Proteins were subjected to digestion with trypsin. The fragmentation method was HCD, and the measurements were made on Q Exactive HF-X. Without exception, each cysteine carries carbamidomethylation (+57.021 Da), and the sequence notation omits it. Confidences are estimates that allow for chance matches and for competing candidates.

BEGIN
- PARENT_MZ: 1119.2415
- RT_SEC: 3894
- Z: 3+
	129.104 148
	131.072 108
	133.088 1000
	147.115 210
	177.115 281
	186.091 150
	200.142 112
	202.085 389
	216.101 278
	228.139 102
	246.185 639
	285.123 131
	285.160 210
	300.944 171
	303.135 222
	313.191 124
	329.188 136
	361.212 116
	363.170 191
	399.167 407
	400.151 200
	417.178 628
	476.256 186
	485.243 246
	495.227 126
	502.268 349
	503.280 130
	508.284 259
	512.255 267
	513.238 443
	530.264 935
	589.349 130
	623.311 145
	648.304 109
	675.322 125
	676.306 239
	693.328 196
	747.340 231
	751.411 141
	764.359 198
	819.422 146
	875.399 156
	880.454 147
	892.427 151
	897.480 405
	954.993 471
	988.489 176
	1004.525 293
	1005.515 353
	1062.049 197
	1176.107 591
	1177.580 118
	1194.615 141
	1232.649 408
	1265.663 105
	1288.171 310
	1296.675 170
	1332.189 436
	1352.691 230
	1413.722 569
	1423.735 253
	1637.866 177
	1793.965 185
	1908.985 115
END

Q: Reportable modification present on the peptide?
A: Yes, deamidation on N14.

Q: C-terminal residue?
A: K, lysine.

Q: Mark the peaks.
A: 147.115 -> y1, 246.185 -> y2, 361.212 -> y3, 508.284 -> y4, 623.311 -> y5, 751.411 -> y6, 880.454 -> y7, 1194.615 -> y10, 1265.663 -> y11, 1352.691 -> y12, 1423.735 -> y13, 1637.866 -> y15, 1793.965 -> y17, 897.480 -> y17++, 1908.985 -> y18, 954.993 -> y18++, 1004.525 -> y19++, 1062.049 -> y20++, 1176.107 -> y22++, 1232.649 -> y23++, 1296.675 -> y24++, 1332.189 -> y25++, 1413.722 -> y26++, 202.085 -> b2, 303.135 -> b3, 417.178 -> b4, 530.264 -> b5, 693.328 -> b6, 764.359 -> b7, 892.427 -> b8, 1005.515 -> b9, 129.104 -> y1-H2O, 1177.580 -> y10-NH3, 1288.171 -> y24-NH3++, 285.123 -> b3-H2O, 399.167 -> b4-H2O, 400.151 -> b4-NH3, 512.255 -> b5-H2O, 513.238 -> b5-NH3, 675.322 -> b6-H2O, 676.306 -> b6-NH3, 747.340 -> b7-NH3, 875.399 -> b8-NH3, 988.489 -> b9-NH3, 502.268 -> a5, 200.142 -> internal-NI-CO, 216.101 -> internal-NT, 228.139 -> internal-NI, 313.191 -> internal-AQL, 329.188 -> internal-TNI, 363.170 -> internal-YAQ, 476.256 -> internal-IYAQ

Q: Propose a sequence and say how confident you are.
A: SNTNIYAQLIDDVN(deam)GVTLASASNIEKDFDVK
Conf.: almost certain

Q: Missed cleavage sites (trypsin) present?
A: Yes, 1; the enzyme did not cut after K26.

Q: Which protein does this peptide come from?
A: Large ribosomal subunit protein uL18 (rplR, A0A1D2LJI8, Brochothrix thermosphacta), residues 36 to 66.

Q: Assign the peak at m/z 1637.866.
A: m/z: 1637.866 | Ion: y15 | Description: the last 15 residues (TLASASNIEKDFDVK), charge 1+

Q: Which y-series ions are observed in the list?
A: y1, y2, y3, y4, y5, y6, y7, y10, y11, y12, y13, y15, y17, y18, y19, y20, y22, y23, y24, y25 and y26.